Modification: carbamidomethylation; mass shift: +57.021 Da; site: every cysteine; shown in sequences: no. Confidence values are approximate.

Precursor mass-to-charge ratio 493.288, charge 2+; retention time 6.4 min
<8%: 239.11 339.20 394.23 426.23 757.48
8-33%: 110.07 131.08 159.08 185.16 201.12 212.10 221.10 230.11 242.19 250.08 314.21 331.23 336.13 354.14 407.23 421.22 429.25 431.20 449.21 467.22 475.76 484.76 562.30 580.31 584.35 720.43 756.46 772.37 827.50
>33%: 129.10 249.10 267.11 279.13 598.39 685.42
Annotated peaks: [(129.10, "y1-H2O"), (131.08, "a2"), (159.08, "b2"), (212.10, "b3-H2O"), (230.11, "b3"), (242.19, "y2-H2O"), (314.21, "y3-NH3"), (331.23, "y3"), (339.20, "PAVA internal"), (467.22, "b6-H2O"), (598.39, "y6"), (685.42, "y7"), (756.46, "y8"), (827.50, "y9")]
Best match: ASAASPAVALK, probability 0.99
PTMs: none; Formula: C43H76N12O14; Monoisotopic mass: 984.5604 Da; Matched intensity: 40%; Cleavages seen: 5 of 10; Residues the ladder does not order: A1-S2, P6-V8, A9-K11

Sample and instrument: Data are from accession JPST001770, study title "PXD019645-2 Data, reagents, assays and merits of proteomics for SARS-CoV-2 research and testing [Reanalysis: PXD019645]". The enzyme used for digestion was trypsin. Recorded on Orbitrap Fusion Lumos.